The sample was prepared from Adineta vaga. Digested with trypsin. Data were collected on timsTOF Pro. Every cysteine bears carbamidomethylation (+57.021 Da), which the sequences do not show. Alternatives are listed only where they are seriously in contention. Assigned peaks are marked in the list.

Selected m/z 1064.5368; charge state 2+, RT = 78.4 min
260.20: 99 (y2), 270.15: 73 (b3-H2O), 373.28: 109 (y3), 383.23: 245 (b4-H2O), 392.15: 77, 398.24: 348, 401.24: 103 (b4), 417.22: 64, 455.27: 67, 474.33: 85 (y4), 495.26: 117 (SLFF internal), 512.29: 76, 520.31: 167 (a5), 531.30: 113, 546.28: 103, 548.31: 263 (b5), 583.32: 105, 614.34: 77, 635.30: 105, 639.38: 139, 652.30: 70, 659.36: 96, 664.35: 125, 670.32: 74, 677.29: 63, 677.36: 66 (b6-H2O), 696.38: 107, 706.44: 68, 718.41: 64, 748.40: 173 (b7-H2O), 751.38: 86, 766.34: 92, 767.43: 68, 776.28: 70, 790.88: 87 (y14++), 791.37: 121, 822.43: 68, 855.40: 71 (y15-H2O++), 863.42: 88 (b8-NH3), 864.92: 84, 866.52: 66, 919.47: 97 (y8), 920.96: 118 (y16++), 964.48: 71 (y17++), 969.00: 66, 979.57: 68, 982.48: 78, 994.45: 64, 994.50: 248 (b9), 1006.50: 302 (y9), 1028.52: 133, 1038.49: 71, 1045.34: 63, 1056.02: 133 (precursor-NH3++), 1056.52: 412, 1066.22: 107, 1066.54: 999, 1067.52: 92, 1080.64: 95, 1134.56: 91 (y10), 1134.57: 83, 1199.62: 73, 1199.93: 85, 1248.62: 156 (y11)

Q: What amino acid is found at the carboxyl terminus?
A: That is lysine (K).

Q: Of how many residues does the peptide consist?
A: Its length is 19 residues.

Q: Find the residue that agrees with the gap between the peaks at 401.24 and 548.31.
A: Delta = 147.07; match: phenylalanine (F) (residue mass 147.07).

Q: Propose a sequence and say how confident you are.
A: SLSLFFANNQSDSDQTIIK
How sure: high
Could also be: none

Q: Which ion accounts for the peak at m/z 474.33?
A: m/z 474.33 corresponds to y4, i.e. the last 4 residues (TIIK), charge 1+.

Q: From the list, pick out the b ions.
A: b4, b5 and b9.

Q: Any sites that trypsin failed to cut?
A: No missed sites.

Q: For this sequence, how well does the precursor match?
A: We calculate m/z 1064.5315, so the error is +5.0 ppm.